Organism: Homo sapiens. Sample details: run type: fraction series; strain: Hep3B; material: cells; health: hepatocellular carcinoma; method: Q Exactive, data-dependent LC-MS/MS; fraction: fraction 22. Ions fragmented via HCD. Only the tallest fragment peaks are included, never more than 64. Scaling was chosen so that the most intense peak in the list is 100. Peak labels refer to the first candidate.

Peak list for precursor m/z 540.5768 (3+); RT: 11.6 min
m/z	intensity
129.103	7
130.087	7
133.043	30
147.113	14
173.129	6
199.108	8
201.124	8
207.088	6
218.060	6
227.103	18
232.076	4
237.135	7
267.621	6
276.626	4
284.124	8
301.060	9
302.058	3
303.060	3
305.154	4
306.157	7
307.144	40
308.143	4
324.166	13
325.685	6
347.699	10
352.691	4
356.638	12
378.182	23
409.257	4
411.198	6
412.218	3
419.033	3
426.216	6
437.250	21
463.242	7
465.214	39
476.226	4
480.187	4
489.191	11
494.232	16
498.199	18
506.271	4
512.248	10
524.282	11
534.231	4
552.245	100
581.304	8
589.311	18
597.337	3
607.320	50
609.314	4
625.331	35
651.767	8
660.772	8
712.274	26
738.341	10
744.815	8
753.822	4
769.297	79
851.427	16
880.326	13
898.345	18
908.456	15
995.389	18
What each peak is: 129.103 y1-H2O; 130.087 y1-NH3; 133.043 imm. C(cam); 147.113 y1; 173.129 a2; 199.108 internal TP; 201.124 b2; 218.060 internal GC(+57.02); 227.103 internal PE; 232.076 internal AC(+57.02); 237.135 internal VH; 267.621 y5-H2O^2; 276.626 y5^2; 284.124 internal PEG; 306.157 internal SVH-H2O; 307.144 y2; 324.166 internal SVH; 352.691 b7-H2O^2; 356.638 y6^2; 378.182 y3; 409.257 a4; 411.198 internal SVHS; 426.216 b8^2; 437.250 b4; 465.214 y4; 489.191 y9-H2O^2; 498.199 y9^2; 506.271 b5-H2O; 524.282 b5; 534.231 y5-H2O; 552.245 y5; 597.337 a6; 607.320 b6-H2O; 625.331 b6; 651.767 y12-H2O^2; 660.772 y12^2; 712.274 y6; 744.815 y14-H2O^2; 753.822 y14^2; 769.297 y7; 851.427 b8; 880.326 y8-H2O; 898.345 y8; 908.456 b9; 995.389 y9
Suggested sequence: ISVHSTPEGC(+57.02)SSAC(+57.02)K (0.99)
Chemical formula: C64H106N20O25S2; Calculated monoisotopic mass: 1618.7079 Da; Precursor mass error: +0.4 ppm; Order not fixed by the main ion series: none